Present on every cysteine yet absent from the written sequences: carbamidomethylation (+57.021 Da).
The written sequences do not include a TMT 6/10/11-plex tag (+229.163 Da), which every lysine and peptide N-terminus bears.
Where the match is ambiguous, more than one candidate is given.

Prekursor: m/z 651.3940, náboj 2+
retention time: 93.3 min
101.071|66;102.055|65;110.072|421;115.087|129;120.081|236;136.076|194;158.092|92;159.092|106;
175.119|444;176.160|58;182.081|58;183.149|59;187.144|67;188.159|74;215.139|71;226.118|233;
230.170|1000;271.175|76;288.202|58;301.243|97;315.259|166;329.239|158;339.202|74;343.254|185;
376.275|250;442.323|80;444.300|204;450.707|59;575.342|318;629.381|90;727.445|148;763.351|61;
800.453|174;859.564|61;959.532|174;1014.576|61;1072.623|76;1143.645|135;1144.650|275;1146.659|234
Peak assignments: 175.119: y1 +R, 288.202: y2 +L, 727.445: y6, 959.532: y8 +TM, 343.254: b1 +L, 444.300: b2 +T, 575.342: b3 +M, 800.453: b5 +PQ, 1014.576: b7 +LT, 158.092: y1-NH3, 271.175: y2-NH3, 315.259: a1, 339.202: PQL internal, 101.071: immonium Q, 230.170: tag ion
Peptide candidates:
* LTMPQLTLR - secure
Modified residues: only the fixed ones
Calculated monoisotopic mass: 1300.7740 Da
Error: -0.4 ppm
Share of listed intensity explained: 49%
Neutral mass: 1300.773 Da

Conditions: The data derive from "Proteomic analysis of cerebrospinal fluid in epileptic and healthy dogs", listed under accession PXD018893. Material from Canis lupus familiaris was analysed. Sample conditions: material: cerebrospinal fluid. The proteins were cleaved with trypsin. Instrument of acquisition: Q Exactive Plus.